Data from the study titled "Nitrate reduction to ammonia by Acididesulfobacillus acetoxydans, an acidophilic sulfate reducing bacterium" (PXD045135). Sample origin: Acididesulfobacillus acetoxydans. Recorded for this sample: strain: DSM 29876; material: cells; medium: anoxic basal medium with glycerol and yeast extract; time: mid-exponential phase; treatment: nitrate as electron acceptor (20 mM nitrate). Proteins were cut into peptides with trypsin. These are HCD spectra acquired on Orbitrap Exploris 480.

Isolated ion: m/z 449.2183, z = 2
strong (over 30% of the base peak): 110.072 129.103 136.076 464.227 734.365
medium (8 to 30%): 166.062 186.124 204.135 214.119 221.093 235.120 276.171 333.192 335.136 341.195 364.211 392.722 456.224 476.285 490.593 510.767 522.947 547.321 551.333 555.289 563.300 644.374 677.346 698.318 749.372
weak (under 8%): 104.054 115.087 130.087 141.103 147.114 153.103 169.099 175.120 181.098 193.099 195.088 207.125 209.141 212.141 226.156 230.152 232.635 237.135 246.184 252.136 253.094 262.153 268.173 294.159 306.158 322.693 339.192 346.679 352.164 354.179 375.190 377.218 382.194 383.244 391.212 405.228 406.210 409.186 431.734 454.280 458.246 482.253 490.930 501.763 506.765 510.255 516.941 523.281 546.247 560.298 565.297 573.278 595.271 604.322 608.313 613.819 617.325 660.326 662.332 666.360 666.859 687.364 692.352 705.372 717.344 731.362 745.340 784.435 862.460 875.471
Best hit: YGNVMASR
ID confidence: confident
Lower-ranked matches: nothing close
Mods: none; Precursor error: +5.1 ppm; Share of listed intensity explained: 23%; Backbone bonds with an ion: 7 of 7; From protein: UDP-glucose 4-epimerase (DEACI_2085, A0A8S0VYL3); Stretches of unproven order: none
Peak assignments:
imm. Y	136.076
y4	464.227
y7	734.365
y6	677.346
y5	563.300
b3	335.136
b2	221.093
y3	333.192
y7-NH3	717.344
a2	193.099
y1	175.120
y6-NH3	660.326
y2	262.153
imm. M	104.054
Likely interfering peptide: TKPHVNVGTIGHVDHGK [z=4] - y1 147.114, y2 204.135, b2 230.152, y3 341.195, y4 456.224, y5 555.289, y6 692.352, y7 749.372, y8 862.460